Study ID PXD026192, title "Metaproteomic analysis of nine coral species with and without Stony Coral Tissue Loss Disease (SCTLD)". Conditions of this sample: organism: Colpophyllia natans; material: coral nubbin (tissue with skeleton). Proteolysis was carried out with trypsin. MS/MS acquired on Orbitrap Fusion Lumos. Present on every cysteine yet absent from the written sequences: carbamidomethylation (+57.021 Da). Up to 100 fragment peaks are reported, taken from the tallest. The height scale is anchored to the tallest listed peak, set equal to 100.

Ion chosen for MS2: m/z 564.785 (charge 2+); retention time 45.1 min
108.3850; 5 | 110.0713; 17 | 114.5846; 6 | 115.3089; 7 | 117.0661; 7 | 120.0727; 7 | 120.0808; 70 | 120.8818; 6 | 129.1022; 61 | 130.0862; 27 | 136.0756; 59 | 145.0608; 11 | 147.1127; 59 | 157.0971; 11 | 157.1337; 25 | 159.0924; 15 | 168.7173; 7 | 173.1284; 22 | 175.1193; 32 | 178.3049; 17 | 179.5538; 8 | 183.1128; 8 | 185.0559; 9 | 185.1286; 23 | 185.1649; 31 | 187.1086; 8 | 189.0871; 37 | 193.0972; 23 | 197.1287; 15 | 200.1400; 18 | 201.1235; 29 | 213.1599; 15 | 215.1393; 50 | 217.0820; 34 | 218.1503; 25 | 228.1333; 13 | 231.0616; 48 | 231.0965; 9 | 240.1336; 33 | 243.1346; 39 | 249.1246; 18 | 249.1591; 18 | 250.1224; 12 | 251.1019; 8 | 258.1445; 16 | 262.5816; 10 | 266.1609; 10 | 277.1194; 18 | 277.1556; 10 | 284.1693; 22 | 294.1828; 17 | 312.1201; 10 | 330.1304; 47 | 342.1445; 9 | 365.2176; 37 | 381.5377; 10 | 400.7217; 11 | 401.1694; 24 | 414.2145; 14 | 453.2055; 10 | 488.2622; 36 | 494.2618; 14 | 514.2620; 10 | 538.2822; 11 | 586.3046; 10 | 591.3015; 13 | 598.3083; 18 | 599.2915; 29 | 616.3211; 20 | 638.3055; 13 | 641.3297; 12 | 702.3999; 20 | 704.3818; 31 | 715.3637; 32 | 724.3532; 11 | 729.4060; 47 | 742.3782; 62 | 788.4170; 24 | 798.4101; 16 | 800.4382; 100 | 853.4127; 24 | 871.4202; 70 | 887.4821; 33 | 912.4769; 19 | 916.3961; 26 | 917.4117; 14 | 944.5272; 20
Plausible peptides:
- GSIETFEFAK (99%)
Modified residues: none; Molecular formula: C52H77N11O17; Calculated mass: 1127.5499 Da; Precursor neutral mass: 1127.555 Da
What each peak is:
* 117.0661 = a2
* 120.0808 = immonium F
* 129.1022 = y1-H2O
* 130.0862 = y1-NH3
* 145.0608 = b2
* 147.1127 = y1
* 200.1400 = y2-H2O
* 201.1235 = y2-NH3
* 218.1503 = y2
* 240.1336 = b3-H2O
* 258.1445 = b3
* 365.2176 = y3
* 494.2618 = y4
* 641.3297 = y5
* 742.3782 = y6
* 853.4127 = y7-H2O
* 871.4202 = y7